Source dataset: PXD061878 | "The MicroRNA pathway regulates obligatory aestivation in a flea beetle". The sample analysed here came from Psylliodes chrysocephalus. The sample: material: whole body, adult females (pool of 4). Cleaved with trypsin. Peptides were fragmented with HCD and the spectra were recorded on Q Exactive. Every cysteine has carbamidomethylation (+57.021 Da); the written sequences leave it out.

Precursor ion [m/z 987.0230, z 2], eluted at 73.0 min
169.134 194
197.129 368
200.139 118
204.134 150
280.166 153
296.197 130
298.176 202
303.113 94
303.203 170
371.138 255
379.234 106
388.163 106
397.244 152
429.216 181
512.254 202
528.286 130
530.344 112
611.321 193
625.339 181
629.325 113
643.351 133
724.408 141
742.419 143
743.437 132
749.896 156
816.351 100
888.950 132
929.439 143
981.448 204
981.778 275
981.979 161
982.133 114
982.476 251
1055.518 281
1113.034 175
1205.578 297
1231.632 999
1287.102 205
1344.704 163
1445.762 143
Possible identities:
- VPVTMTLPFEDNVNIVGK (99%)
Modifications: none
Elemental formula: C89H145N21O27S
Monoisotopic mass: 1972.0339 Da
Mass error: -1.3 ppm
Taxon: Psylliodes chrysocephalus
Observed mass: 1972.031 Da
Order not fixed by the main ion series: V1-P2, P8-D11, N12-I15, G17-K18
Peak assignments: [(204.134, "y2"), (303.203, "y3"), (743.437, "y7"), (1231.632, "y11"), (1344.704, "y12"), (1445.762, "y13"), (197.129, "b2"), (296.197, "b3"), (397.244, "b4"), (528.286, "b5"), (742.419, "b7"), (379.234, "b4-H2O"), (611.321, "b6-H2O"), (724.408, "b7-H2O"), (169.134, "a2"), (280.166, "internal-PVT-H2O"), (298.176, "internal-PVT"), (429.216, "internal-PVTM"), (643.351, "internal-PVTMTL")]